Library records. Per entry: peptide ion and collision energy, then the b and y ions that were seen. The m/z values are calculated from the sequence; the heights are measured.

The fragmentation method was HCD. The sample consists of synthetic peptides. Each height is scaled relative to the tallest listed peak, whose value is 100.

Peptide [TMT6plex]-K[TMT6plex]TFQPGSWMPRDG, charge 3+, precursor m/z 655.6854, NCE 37
191.066 2 y_2
294.218 23 b_1++
344.742 50 b_2++
347.167 3 y_3
418.276 69 b_3++
444.220 48 y_4
482.305 100 b_4++
501.727 5 y_9++
530.831 5 b_5++
559.342 22 b_6++
575.261 18 y_5
587.428 20 b_1
602.858 47 b_7++
695.898 13 b_8++
835.544 9 b_3
848.372 13 y_7
963.603 15 b_4
1002.446 66 y_9
1130.505 6 y_10
1204.709 3 b_7
1277.573 4 y_11
1378.621 5 y_12

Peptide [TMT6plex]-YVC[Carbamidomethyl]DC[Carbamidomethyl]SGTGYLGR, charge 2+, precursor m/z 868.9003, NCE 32
175.119 38 y_1
232.140 10 y_2
393.234 73 b_1
492.302 35 b_2
565.309 8 y_5
652.333 13 b_3
666.357 4 y_6
723.378 9 y_7
767.360 74 b_4
810.410 13 y_8
927.390 10 b_5
970.441 100 y_9
1014.422 12 b_6
1071.444 10 b_7
1085.468 16 y_10
1172.491 11 b_8
1229.513 28 b_9
1245.499 46 y_11
1344.567 57 y_12
1392.576 18 b_10
1562.682 14 b_12

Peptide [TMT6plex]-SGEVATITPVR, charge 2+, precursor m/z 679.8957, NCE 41
175.119 100 y_1
274.187 3 y_2
317.202 23 b_1
371.240 35 y_3
374.224 14 b_2
472.288 13 y_4
503.266 85 b_3
585.372 8 y_5
602.335 65 b_4
673.372 84 b_5
686.420 11 y_6
757.457 24 y_7
774.419 97 b_6
856.525 27 y_8
887.504 23 b_7
985.568 6 y_9
988.551 17 b_8
1042.589 20 y_10
1085.604 5 b_9

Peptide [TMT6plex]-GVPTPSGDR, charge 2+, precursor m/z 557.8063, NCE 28
175.119 93 y_1
287.192 17 b_1
386.260 100 b_2
531.252 11 y_5
584.361 43 b_4
729.353 88 y_7
768.445 7 b_6
825.467 4 b_7
828.421 6 y_8
940.494 62 b_8

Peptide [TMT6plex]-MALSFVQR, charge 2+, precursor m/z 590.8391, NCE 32
175.119 99 y_1
303.178 9 y_2
361.211 44 b_1
402.246 7 y_3
432.248 33 b_2
545.332 38 b_3
549.314 8 y_4
632.364 60 b_4
636.346 25 y_5
749.430 25 y_6
779.432 100 b_5
820.468 71 y_7
878.501 73 b_6
1006.559 44 b_7